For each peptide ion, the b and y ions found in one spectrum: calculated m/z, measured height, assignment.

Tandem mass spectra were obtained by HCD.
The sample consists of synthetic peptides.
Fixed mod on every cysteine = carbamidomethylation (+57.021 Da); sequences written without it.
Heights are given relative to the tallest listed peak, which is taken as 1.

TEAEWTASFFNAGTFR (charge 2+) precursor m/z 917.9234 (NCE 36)
175.119;0.260 "y1"
231.098;1.000 "b2"
302.135;0.460 "b3"
322.187;0.130 "y2"
431.177;0.200 "b4"
480.257;0.140 "y4"
551.294;0.200 "y5"
617.257;0.050 "b5"
665.337;0.190 "y6"
812.405;0.350 "y7"
959.473;0.380 "y8"
1046.505;0.820 "y9"
1117.542;0.710 "y10"
1218.590;0.830 "y11"
1404.670;0.210 "y12"

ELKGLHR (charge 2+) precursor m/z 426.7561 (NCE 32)
175.119;0.330 "y1"
305.693;0.350 "y5 2+"
312.178;0.170 "y2"
362.235;0.090 "y6 2+"
425.262;0.120 "y3"
482.283;1.000 "y4"
610.378;0.420 "y5"

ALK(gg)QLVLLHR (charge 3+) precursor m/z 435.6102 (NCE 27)
156.593;0.010 "y2 2+"
175.119;0.100 "y1"
185.128;0.070 "b2"
213.135;0.040 "y3 2+"
269.677;0.120 "y4 2+"
278.166;0.030 "b4 2+"
312.178;0.210 "y2"
319.211;0.040 "y5 2+"
334.708;0.040 "b5 2+"
375.753;0.010 "y6 2+"
384.242;0.020 "b6 2+"
425.262;0.480 "y3"
427.266;0.100 "b3"
439.782;0.020 "y7 2+"
538.346;1.000 "y4"
555.325;0.130 "b4"
560.851;0.260 "y8 2+"
617.393;0.050 "y9 2+"
637.414;0.240 "y5"
668.409;0.270 "b5"
750.498;0.080 "y6"
767.477;0.100 "b6"
878.557;0.040 "y7"
880.561;0.030 "b7"

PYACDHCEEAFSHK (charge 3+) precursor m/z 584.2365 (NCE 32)
147.113;0.150 "y1"
261.123;0.250 "b2"
284.172;0.170 "y2"
332.160;0.070 "b3"
371.204;0.150 "y3"
372.642;0.100 "b6 2+"
452.657;0.050 "b7 2+"
492.191;0.020 "b4"
504.216;0.020 "y8 2+"
517.179;0.070 "b8 2+"
518.272;0.090 "y4"
572.746;0.200 "y9 2+"
581.700;0.130 "b9 2+"
589.309;0.120 "y5"
607.218;0.080 "b5"
617.219;0.190 "b10 2+"
630.259;0.080 "y10 2+"
710.274;0.250 "y11 2+"
718.352;0.110 "y6"
734.269;0.020 "b12 2+"
744.277;0.090 "b6"
745.793;1.000 "y12 2+"
827.325;1.000 "y13 2+"
847.394;0.180 "y7"
1007.425;0.260 "y8"
1144.484;0.050 "y9"
1162.393;0.020 "b9"
1233.430;0.060 "b10"
1259.511;0.050 "y10"
1467.530;0.020 "b12"

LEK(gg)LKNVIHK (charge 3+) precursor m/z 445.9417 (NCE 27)
147.113;0.200 "y1"
243.134;0.190 "b2"
284.172;0.170 "y2"
305.687;0.060 "y5 2+"
363.729;0.020 "b5 2+"
369.735;0.040 "y6 2+"
397.256;0.120 "y3"
420.751;0.060 "b6 2+"
426.277;0.110 "y7 2+"
470.285;0.050 "b7 2+"
485.272;0.100 "b3"
496.324;0.100 "y4"
547.346;0.740 "y8 2+"
595.356;0.070 "b9 2+"
598.356;0.130 "b4"
610.367;0.270 "y5"
611.867;1.000 "y9 2+"
726.451;0.030 "b5"
738.462;0.060 "y6"
851.546;0.050 "y7"
939.562;0.060 "b7"
1052.646;0.040 "b8"

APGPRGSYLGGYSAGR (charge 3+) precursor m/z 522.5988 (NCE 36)
169.097;0.030 "b2"
175.119;0.100 "y1"
232.140;0.050 "y2"
277.140;0.030 "y5 2+"
303.178;0.120 "y3"
390.210;0.500 "y4"
393.698;0.030 "b8 2+"
553.273;0.150 "y5"
610.294;0.260 "y6"
623.326;0.060 "b7"
667.316;1.000 "y7"
670.839;0.030 "y13 2+"
699.350;0.240 "y14 2+"
747.876;0.090 "y15 2+"
780.400;0.080 "y8"
786.389;0.450 "b8"
899.473;0.060 "b9"
943.463;0.030 "y9"
956.495;0.040 "b10"
1013.516;0.080 "b11"

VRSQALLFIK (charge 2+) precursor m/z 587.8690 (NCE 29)
147.113;0.450 "y1"
256.177;0.020 "b2"
260.197;0.350 "y2"
328.198;0.050 "b6 2+"
384.740;0.170 "b7 2+"
407.265;0.210 "y3"
458.274;0.100 "b8 2+"
520.349;0.050 "y4"
542.305;0.040 "b5"
633.433;0.020 "y5"
655.389;0.260 "b6"
704.471;0.020 "y6"
768.473;0.670 "b7"
915.541;1.000 "b8"
919.561;0.080 "y8"
1028.625;0.470 "b9"

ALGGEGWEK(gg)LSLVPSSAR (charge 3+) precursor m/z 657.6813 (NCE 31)
175.119;0.020 "y1"
185.128;0.080 "b2"
242.150;0.020 "b3"
259.140;0.140 "y5 2+"
308.674;0.020 "y6 2+"
333.188;0.010 "y3"
420.220;0.050 "y4"
428.214;0.020 "b5"
517.273;1.000 "y5"
521.751;0.010 "b9 2+"
578.293;0.010 "b10 2+"
616.341;0.200 "y6"
621.809;0.020 "b11 2+"
671.315;0.030 "b7"
678.351;0.010 "b12 2+"
729.425;0.120 "y7"
800.357;0.050 "b8"
816.457;0.220 "y8"
836.936;0.020 "y14 2+"
893.958;0.060 "y16 2+"
929.541;0.080 "y9"
1042.495;0.040 "b9"
1155.579;0.010 "b10"
1242.611;0.020 "b11"
1300.722;0.010 "y11"
1355.695;0.020 "b12"